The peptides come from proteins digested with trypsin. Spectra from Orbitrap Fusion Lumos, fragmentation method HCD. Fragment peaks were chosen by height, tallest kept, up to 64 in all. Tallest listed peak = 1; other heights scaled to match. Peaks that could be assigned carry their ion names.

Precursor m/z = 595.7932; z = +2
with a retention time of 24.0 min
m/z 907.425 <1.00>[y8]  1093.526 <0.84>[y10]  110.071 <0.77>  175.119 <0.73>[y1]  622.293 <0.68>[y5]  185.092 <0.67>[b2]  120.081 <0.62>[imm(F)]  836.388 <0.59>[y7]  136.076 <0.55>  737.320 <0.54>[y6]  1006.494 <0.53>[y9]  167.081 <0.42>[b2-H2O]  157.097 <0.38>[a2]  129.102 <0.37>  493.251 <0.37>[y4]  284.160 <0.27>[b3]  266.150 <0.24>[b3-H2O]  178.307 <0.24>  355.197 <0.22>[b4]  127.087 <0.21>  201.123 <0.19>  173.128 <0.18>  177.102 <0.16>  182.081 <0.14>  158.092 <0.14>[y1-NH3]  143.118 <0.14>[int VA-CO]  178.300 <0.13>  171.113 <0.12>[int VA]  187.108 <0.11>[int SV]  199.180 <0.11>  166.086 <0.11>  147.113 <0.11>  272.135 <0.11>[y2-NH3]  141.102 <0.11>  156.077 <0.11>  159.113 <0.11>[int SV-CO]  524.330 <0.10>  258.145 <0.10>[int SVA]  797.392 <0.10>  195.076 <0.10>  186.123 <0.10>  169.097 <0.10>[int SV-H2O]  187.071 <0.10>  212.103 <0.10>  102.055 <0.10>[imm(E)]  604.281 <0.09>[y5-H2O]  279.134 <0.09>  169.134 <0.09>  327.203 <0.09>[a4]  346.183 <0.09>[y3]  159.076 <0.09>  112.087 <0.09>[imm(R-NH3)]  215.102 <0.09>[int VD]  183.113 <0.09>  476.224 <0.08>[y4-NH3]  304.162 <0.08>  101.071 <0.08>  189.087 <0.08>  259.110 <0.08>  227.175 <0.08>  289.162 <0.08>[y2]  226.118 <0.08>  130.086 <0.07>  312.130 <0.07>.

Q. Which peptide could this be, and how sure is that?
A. PSVAVDEFGNR
Confidence: confident, 99%

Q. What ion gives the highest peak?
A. mz=907.425; ion=y8; description=the last 8 residues (AVDEFGNR), charge 1+